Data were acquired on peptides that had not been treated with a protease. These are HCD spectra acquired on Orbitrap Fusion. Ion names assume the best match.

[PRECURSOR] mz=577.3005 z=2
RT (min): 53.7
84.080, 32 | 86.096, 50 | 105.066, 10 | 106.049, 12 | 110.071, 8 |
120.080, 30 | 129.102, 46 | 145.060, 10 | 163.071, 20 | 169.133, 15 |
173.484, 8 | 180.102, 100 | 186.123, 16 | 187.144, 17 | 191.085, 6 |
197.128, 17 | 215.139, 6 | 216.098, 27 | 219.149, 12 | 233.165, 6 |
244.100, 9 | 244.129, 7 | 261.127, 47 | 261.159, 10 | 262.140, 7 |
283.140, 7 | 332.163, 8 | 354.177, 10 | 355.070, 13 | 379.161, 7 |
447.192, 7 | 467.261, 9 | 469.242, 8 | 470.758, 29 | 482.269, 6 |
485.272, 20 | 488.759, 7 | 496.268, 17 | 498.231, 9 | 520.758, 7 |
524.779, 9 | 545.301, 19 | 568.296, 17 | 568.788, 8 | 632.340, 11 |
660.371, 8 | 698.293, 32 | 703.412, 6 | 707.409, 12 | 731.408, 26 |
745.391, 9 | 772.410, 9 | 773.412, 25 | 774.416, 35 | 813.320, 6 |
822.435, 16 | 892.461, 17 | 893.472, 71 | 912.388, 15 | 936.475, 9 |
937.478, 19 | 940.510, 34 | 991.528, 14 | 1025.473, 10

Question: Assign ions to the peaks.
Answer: [(106.049, "y1 +S"), (163.071, "y2 +G"), (262.140, "y3 +V"), (707.409, "y7"), (822.435, "y8 +D"), (893.472, "y9 +A"), (520.758, "y10 2+ +M[Oxidation]"), (261.127, "b2 +LM[Oxidation]"), (332.163, "b3 +A"), (447.192, "b4 +D"), (745.391, "b7 +GKI"), (892.461, "b8 +F"), (991.528, "b9 +V"), (496.268, "b9 2+"), (524.779, "b10 2+ +G"), (145.060, "y2-H2O"), (244.129, "y3-H2O"), (488.759, "y10-CH4SO 2+"), (197.128, "b2-CH4SO"), (545.301, "precursor-CH4SO 2+"), (568.296, "precursor-H2O 2+"), (568.788, "precursor-NH3 2+"), (84.080, "imm. K-NH3"), (86.096, "imm. L/I"), (120.080, "imm. F")]

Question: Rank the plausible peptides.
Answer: LM[Oxidation]ADGKIFVGS
Confidence: secure
Could also be: none close

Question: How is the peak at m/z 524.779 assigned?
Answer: The ion observed at m/z 524.779 is b10 2+. It represents the first 10 residues (LMADGKIFVG), charge 2+.